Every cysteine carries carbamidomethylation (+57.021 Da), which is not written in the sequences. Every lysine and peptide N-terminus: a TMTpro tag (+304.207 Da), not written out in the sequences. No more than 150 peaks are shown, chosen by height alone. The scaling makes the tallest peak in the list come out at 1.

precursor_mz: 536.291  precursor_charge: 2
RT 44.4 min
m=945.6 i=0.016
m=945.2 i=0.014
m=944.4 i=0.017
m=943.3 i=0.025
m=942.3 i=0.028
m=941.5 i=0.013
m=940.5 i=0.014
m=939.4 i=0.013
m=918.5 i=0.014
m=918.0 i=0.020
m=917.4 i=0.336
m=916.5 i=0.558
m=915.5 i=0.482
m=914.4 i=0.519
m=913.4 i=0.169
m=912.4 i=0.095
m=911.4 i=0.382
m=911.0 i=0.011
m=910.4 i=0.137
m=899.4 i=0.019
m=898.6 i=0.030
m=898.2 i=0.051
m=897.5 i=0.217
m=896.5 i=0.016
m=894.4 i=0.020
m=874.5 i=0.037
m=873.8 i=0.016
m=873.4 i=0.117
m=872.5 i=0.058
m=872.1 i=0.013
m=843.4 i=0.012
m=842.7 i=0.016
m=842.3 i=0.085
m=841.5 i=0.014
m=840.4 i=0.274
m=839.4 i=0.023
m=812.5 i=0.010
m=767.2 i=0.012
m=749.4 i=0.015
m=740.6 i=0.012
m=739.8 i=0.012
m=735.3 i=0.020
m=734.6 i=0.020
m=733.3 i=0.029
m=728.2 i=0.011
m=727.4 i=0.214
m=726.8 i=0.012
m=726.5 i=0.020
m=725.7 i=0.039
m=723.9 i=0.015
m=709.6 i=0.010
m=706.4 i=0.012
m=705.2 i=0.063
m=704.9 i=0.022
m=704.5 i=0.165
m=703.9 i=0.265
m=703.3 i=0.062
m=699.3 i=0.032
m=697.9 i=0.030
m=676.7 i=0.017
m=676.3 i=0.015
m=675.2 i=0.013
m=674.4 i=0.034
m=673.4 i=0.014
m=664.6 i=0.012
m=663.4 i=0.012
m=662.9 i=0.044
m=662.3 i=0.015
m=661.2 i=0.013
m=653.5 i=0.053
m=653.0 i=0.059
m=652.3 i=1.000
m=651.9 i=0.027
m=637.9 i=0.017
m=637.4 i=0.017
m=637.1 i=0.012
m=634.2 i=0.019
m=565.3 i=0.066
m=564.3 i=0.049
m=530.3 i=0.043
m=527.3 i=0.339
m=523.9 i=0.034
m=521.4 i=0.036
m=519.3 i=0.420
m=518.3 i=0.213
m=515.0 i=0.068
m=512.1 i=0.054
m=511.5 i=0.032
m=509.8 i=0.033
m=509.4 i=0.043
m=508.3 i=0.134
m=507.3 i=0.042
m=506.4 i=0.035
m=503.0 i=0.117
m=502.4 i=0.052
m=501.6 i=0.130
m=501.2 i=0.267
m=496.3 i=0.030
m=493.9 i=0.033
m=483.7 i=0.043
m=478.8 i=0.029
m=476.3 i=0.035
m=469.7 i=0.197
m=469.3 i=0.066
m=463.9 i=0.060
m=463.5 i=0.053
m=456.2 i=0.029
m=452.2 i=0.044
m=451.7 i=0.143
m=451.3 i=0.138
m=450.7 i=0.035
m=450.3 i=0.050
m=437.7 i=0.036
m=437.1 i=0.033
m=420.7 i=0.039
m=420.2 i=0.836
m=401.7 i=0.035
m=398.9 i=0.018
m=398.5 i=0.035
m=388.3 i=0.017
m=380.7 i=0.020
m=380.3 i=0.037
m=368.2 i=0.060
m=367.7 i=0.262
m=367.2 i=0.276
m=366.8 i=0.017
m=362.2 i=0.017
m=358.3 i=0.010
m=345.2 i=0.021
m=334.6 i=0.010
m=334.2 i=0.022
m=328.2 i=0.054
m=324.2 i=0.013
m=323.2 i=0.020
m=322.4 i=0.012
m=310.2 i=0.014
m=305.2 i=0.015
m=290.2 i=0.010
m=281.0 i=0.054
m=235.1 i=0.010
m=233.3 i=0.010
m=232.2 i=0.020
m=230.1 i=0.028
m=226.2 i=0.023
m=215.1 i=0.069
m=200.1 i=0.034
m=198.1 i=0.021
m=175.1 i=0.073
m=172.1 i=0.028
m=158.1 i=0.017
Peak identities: 175.1 = y1 | 232.2 = y2 | 328.2 = y3-NH3 | 345.2 = y3 | 420.2 = b1 | 507.3 = b2 | 508.3 = y4 | 509.4 = y4 13C | 527.3 = precursor-H2O(2+) | 564.3 = b3 | 565.3 = y5 | 652.3 = y6 | 727.4 = b4 | 840.4 = b5 | 841.5 = b5 13C | 897.5 = b6
ID: DSGYLGR (near certain)
Modified residues: only the fixed ones
Calculated monoisotopic mass: 1070.5681 Da
Backbone bonds with an ion: 6 of 6
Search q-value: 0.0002
Source protein: Elongation factor P (efp, A0A291Q3W2)
Protein positions: 179-185
Protein's organism: Streptomyces formicae
Precursor neutral mass: 1070.567 Da
Order not fixed by the main ion series: none

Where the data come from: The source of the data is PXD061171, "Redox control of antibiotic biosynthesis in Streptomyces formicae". Organism: Streptomyces formicae. Digest: trypsin. Spectra from Orbitrap Eclipse, fragmentation method CID. Low-resolution MS/MS; allow 0.5 m/z on fragment masses.